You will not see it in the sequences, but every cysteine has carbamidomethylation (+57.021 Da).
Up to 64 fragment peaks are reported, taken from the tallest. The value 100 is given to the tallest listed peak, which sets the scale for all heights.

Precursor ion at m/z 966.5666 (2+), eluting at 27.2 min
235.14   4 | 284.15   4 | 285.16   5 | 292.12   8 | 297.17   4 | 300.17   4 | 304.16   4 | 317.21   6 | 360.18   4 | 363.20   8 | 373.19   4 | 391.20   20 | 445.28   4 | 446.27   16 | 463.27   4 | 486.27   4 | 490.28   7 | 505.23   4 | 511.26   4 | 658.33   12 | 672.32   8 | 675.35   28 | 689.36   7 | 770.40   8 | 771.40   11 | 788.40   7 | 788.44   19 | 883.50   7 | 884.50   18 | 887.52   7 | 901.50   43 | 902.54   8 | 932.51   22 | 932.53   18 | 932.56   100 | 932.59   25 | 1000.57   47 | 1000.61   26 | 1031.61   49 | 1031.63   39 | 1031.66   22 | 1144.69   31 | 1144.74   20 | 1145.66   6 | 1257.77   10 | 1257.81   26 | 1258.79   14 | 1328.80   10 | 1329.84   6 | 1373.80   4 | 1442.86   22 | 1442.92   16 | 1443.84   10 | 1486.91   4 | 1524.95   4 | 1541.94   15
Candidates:
  SGFVVNALLVPYLLSAIR	0.99
PTMs: none
Mass error: -3.0 ppm
Cleavages seen: 10 of 17
Assignments: 446.27 y4+; 932.56 y8+; 1031.63 y9+; 1144.69 y10+; 1257.77 y11+; 1328.80 y12+; 1442.86 y13+; 1541.94 y14+; 292.12 b3+; 391.20 b4+; 490.28 b5+; 675.35 b7+; 788.44 b8+; 901.50 b9+; 1000.57 b10+; 1373.80 b13+; 1486.91 b14+; 1524.95 y14-NH3+; 373.19 b4-H2O+; 658.33 b7-NH3+; 770.40 b8-H2O+; 771.40 b8-NH3+; 883.50 b9-H2O+; 884.50 b9-NH3+; 363.20 a4+; 285.16 int VNA; 304.16 int GFV; 1258.79 y11+ 13C; 1443.84 y13+ 13C

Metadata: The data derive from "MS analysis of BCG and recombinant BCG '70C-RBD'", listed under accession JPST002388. Sample details: organism: Mycobacterium bovis BCG; medium: Sauton medium; extract: SDS-PAGE gel band, in-gel trypsin digest. Protein digestion was performed with trypsin. Measurements were performed with TripleTOF 5600 as the instrument.